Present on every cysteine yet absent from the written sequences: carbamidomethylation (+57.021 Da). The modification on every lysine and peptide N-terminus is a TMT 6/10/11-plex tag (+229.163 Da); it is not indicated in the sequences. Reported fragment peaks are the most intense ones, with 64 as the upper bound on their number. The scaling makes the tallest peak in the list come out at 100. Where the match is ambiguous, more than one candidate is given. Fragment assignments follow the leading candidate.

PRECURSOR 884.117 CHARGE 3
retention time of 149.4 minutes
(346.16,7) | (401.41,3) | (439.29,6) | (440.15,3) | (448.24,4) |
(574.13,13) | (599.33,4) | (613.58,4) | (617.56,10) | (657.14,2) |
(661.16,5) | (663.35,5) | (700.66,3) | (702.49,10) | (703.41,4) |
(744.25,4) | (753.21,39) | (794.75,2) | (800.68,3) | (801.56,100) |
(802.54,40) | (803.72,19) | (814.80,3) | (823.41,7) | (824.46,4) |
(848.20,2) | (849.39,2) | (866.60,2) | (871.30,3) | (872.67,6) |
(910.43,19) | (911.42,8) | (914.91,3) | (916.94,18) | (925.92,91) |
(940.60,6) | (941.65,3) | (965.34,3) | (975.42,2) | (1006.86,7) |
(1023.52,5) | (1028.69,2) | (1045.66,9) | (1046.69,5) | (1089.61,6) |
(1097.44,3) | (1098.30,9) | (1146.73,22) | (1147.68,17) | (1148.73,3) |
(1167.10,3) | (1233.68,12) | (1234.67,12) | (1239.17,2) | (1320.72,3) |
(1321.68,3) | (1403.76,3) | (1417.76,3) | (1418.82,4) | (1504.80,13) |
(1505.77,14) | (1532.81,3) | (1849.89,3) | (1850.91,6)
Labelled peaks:
448.24	y4
663.35	y6 +SQ
823.41	y7 +C
910.43	y8 +S
1023.52	y9 +L
1233.68	y11 +PL
617.56	y11(2+)
1320.72	y12 +S
661.16	y12(2+)
1504.80	y14 +PS
753.21	y14(2+)
1849.89	y17 +PFT
925.92	y17(2+)
1089.61	y21(2+)
702.49	b6
801.56	b7 +V
1045.66	b9 +PF
1146.73	b10 +T
574.13	b10(2+)
1417.76	b13 +PSS
871.30	b16(2+) +PLL
703.41	b6 13C
802.54	b7 13C
824.46	y7 13C
911.42	y8 13C
1046.69	b9 13C
1147.68	b10 13C
1234.67	y11 13C
1321.68	y12 13C
1505.77	y14 13C
Peptide call: GVSASAVPFTPSSPLLSCSQEGSR
Conf.: secure
Calculated mass: 2649.3271 Da | Backbone bonds with an ion: 12 of 23 | Protein: ARF GTPase-activating protein GIT1 (GIT1, Q9Y2X7) | Protein positions: 559-582 | Species: Homo sapiens | Residues whose order the peaks leave open: G1-S3, A4-A6, P8-F9, P11-S12, P14-L15, S19-Q20, E21-R24

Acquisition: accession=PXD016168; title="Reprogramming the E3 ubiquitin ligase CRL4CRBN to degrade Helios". Sample from Homo sapiens. Sample conditions: run type: fraction series; strain: Jurkat; material: cells; health: T-cell acute lymphoblastic leukemia cell line; time: 4 hours; tmt channels: vehicle (DMSO) x3, ALV1 1 µM, ALV2 1 µM; fraction: 14. Protein digestion was performed with trypsin. The instrument was Orbitrap Fusion Lumos, and the fragmentation method was CID. Fragment masses are of low resolution, good to about 0.5 m/z.